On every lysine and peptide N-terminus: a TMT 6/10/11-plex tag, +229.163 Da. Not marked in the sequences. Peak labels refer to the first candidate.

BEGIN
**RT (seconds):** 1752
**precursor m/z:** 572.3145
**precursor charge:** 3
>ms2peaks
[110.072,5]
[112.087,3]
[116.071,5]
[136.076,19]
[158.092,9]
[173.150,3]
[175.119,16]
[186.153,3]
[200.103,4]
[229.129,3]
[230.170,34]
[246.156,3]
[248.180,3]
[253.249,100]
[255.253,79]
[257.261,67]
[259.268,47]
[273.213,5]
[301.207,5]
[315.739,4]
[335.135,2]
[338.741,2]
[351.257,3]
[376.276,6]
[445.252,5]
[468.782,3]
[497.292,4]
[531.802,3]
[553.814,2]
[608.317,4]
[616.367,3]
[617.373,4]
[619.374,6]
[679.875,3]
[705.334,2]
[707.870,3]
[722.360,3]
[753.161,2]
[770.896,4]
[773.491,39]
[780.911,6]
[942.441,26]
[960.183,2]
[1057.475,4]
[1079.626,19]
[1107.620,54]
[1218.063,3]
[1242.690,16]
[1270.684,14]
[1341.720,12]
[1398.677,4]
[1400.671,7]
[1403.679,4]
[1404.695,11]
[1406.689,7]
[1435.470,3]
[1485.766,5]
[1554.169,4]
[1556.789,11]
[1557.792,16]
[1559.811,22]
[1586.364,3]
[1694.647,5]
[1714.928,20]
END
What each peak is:
175.119  y1 +R
246.156  y2 +A
445.252  y4 +AQ
608.317  y5 +Y
722.360  y6 +N
942.441  y8 +YG
1057.475  y9 +D
707.870  y10 2+ +K
301.207  b1 +A
773.491  b3 +KD
468.782  b4 2+ +Y
497.292  b5 2+ +G
1107.620  b6 +N
1270.684  b7 +Y
1341.720  b8 +A
158.092  y1-NH3
229.129  y2-NH3
705.334  y6-NH3
273.213  a1
1079.626  a6
1242.690  a7
1714.928  p
335.135  int YGN
112.087  imm(R-NH3)
136.076  imm(Y)
230.170  cleaved tag
Likeliest peptide: AKDYGNYAQAR
Confidence: almost certain
Theoretical neutral mass: 1713.9204 Da; Error: +0.7 ppm; Explained intensity: 41%; Bond coverage: 10 of 10; Protein match: Oleosin (KIW84_050867, A0A9D4WKG4); Protein positions: 139-149; Organism: Pisum sativum

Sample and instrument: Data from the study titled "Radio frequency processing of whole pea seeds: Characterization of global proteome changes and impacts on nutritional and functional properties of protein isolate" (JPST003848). The specimen is from Lathyrus oleraceus subsp. oleraceus. The sample: material: seed protein isolate. Proteolytic enzyme: trypsin. MS/MS acquired on Q Exactive.